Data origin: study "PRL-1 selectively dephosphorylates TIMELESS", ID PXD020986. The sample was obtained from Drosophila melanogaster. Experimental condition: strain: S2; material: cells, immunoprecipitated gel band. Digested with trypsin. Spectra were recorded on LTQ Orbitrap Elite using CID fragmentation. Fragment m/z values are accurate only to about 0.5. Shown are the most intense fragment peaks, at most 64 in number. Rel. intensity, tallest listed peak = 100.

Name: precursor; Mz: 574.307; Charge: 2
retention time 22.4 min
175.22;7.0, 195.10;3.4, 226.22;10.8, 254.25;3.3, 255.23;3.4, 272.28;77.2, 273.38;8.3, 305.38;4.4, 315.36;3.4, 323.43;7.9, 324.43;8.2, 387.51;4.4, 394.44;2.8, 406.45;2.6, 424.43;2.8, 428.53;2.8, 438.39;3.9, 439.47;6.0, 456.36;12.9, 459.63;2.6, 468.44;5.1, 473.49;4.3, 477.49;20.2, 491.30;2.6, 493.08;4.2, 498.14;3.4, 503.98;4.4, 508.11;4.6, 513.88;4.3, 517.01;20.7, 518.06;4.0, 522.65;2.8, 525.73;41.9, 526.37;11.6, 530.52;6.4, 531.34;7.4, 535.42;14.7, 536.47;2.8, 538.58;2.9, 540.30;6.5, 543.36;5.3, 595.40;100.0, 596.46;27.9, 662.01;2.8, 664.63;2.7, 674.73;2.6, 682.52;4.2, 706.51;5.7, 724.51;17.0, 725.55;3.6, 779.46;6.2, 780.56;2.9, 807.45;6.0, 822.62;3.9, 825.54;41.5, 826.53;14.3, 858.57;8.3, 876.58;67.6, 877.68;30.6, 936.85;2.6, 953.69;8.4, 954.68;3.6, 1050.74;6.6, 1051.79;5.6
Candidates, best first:
1. PPKTEPPEPR 99%
Formula: C51H82N14O16
Matched intensity: 75%
Bond coverage: 7 of 9
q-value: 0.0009
Protein: Period circadian protein (per, P07663)
Termini: one end was not made by the enzyme
Peak identities: y1 at 175.22; y2 at 272.28; y5 at 595.40; y6 at 724.51; y7 at 825.54; y8 at 953.69; y8++ at 477.49; y9 at 1050.74; y9++ at 525.73; b3 at 323.43; b4 at 424.43; b8 at 876.58; y2-H2O at 254.25; y2-NH3 at 255.23; y6-H2O at 706.51; y7-H2O at 807.45; y9-H2O++ at 517.01; b3-H2O at 305.38; b4-H2O at 406.45; b5-H2O at 535.42; b8-H2O at 858.57; y5 isotope at 596.46; y6 isotope at 725.55; y7 isotope at 826.53; b8 isotope at 877.68; y8 isotope at 954.68; y9 isotope at 1051.79